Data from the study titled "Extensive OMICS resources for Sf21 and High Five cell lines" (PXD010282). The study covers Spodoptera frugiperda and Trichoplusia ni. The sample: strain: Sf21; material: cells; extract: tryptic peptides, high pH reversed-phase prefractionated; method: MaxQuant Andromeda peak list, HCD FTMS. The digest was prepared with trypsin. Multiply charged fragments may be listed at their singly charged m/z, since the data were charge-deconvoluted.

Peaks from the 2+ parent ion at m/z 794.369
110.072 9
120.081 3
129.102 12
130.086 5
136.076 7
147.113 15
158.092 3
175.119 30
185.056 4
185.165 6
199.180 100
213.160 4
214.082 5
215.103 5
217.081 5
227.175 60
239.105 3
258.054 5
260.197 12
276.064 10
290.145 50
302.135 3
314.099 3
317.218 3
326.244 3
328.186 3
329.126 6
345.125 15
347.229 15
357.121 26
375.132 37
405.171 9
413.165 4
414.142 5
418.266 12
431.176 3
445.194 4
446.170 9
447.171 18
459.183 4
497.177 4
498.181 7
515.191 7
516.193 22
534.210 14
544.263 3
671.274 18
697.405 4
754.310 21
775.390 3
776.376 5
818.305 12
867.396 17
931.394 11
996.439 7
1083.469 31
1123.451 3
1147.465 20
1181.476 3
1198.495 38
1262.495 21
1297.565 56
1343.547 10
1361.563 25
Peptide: IIVDSEIM(ox)HEDDR
Reliability: high
Modified residues: oxidation on M8
Molecular formula: C65H106N18O26S
Calculated monoisotopic mass: 1586.7246 Da
Matched intensity: 67%
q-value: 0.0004
Measured neutral mass: 1586.723 Da
Stretches of unproven order: S5-E6
Ion assignments: 110.07 (imm. H), 158.09 (y1-NH3), 175.12 (y1), 185.17 (int IV-CO), 199.18 (a2), 213.16 (int IV), 215.10 (int VD), 217.08 (int SE), 227.18 (b2), 290.15 (y2), 302.14 (int VDS), 326.24 (b3), 328.19 (int IVD), 405.17 (y3), 414.14 (int M(ox)HE), 431.18 (int VDSE), 445.19 (int DSEI), 534.21 (y4), 671.27 (y5), 754.31 (y6-CH4SO), 818.31 (y6), 867.40 (y7-CH4SO), 931.39 (y7), 996.44 (y8-CH4SO), 1083.47 (y9-CH4SO), 1147.47 (y9), 1198.50 (y10-CH4SO), 1262.50 (y10), 1297.57 (y11-CH4SO), 1343.55 (y11-H2O), 1361.56 (y11)